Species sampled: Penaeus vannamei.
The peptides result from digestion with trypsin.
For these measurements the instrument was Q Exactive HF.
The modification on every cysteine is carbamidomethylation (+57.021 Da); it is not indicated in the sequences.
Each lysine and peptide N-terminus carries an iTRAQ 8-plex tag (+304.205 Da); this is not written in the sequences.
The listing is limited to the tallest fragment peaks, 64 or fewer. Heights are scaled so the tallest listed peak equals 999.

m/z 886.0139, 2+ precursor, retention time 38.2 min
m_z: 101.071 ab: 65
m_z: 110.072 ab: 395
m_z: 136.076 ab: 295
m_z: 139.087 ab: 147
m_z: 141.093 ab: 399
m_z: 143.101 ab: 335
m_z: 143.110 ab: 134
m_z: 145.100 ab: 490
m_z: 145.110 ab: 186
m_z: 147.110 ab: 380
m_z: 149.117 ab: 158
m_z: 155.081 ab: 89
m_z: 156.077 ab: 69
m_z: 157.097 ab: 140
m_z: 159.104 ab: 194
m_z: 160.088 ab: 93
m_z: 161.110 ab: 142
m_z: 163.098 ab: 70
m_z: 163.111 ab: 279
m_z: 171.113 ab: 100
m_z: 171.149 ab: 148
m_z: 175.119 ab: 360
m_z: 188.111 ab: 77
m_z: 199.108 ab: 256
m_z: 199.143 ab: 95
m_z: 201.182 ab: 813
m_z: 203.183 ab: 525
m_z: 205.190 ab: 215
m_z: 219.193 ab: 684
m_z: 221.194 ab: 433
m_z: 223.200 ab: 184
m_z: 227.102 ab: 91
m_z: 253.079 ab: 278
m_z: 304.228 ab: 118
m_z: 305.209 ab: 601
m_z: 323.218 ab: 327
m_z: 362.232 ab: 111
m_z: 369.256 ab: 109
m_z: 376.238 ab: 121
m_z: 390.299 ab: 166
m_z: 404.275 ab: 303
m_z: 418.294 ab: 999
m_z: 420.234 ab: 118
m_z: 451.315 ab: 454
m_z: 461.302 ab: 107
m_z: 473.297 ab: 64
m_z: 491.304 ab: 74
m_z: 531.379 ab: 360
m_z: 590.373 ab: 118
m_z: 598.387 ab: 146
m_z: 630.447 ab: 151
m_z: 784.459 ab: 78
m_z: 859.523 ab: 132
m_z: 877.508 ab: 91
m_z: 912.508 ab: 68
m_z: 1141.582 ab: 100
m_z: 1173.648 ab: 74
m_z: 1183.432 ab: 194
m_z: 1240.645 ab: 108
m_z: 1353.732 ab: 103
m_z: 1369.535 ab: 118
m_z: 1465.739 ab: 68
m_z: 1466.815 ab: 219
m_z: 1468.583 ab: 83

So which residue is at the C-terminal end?
K, lysine.

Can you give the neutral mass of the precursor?
Take the m/z, subtract 1.00728, multiply what remains by 2, and you get 1770.013 Da.

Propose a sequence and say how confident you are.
{"IIVNDQGEFK": "99%"}

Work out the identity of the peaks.
101.07: immonium Q; 390.30: a1; 418.29: b1; 451.32: y1; 531.38: b2; 598.39: y2; 630.45: b3; 784.46: y4; 859.52: b5; 877.51: parent-NH3²⁺; 912.51: y5; 1141.58: y7; 1173.65: b8; 1240.65: y8; 1353.73: y9

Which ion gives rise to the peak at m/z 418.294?
At m/z 418.294 the ion is b1, which denotes the first residue (I), charge 1+.

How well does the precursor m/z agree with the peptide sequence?
By calculation the m/z is 886.0141, which means an error of -0.3 ppm.

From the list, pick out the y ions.
y1, y2, y4, y5, y7, y8 and y9.

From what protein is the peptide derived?
DNA-directed RNA polymerase subunit (C7M84_017118, A0A423SL49), residues 1311 to 1320.